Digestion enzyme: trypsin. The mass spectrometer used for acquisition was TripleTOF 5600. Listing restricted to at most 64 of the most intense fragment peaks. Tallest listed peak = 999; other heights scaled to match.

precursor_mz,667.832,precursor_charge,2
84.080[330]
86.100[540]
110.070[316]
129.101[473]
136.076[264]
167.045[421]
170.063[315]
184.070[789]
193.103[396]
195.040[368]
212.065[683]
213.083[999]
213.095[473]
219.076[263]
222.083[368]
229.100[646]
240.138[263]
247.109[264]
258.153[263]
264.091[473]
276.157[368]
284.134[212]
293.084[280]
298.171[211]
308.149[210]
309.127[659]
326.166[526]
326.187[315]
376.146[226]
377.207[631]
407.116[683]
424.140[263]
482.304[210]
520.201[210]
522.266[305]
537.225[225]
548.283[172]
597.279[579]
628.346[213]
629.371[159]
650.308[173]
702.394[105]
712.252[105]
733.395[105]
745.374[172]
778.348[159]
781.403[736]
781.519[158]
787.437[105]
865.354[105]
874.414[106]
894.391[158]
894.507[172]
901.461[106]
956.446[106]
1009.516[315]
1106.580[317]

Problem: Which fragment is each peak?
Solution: 276.157: y2+ +EK, 377.207: y3+ +T, 597.279: y5+ +GY, 781.403: y7+ +LA, 894.507: y8+ +I, 1009.516: y9+ +D, 1106.580: y10+ +P, 522.266: y4-H2O+, 212.065: b2-NH3+, 309.127: b3-NH3+, 424.140: b4-NH3+, 537.225: b5-NH3+, 650.308: b6-NH3+, 84.080: imm(K-NH3), 136.076: imm(Y)

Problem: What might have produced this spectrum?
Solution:
  NNPDILAGYTEK - 99%